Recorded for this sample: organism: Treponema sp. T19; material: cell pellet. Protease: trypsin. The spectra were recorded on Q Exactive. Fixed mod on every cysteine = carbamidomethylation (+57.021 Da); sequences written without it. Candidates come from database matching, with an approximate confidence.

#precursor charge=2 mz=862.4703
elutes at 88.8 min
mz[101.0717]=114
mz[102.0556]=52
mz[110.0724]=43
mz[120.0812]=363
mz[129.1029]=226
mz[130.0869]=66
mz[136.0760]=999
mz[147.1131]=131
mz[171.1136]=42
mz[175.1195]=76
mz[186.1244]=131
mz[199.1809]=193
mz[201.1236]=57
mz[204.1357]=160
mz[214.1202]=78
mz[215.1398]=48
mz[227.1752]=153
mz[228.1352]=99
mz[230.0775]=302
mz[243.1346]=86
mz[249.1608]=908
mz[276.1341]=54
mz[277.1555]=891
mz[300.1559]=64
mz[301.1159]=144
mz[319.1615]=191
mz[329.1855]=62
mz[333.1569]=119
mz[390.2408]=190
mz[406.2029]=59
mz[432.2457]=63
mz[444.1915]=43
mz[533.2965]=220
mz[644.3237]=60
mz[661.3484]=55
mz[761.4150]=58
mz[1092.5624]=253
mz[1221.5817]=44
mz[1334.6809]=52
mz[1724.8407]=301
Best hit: YLLLEGFQVQTLDGK (99%)
Modifications: none
Molecular formula: C80H126N18O24
Calculated mass: 1722.9192 Da
Explained intensity: 82%
Protein: Lipoprotein (HMPREF9195_00358, A0AA87NT64)
Protein positions: 154-168
Measured neutral mass: 1722.926 Da
Residues whose order the peaks leave open: Y1-L2, L4-E5, G6-V9
Annotation: 136.0760 immonium Y; 249.1608 a2; 277.1555 b2; 120.0812 immonium F; 1092.5624 y10; 129.1029 y1-H2O; 533.2965 y5; 199.1809 int(LL-CO); 319.1615 y3; 390.2408 b3; 204.1357 y2; 227.1752 int(LL); 147.1131 y1; 186.1244 y2-H2O; 333.1569 int(GFQ); 101.0717 immonium Q; 228.1352 int(QV); 243.1346 int(LE); 130.0869 y1-NH3; 300.1559 int(LEG); 432.2457 y4; 644.3237 y6-NH3; 661.3484 y6; 276.1341 int(FQ); 1334.6809 y12; 102.0556 immonium E; 215.1398 int(TL)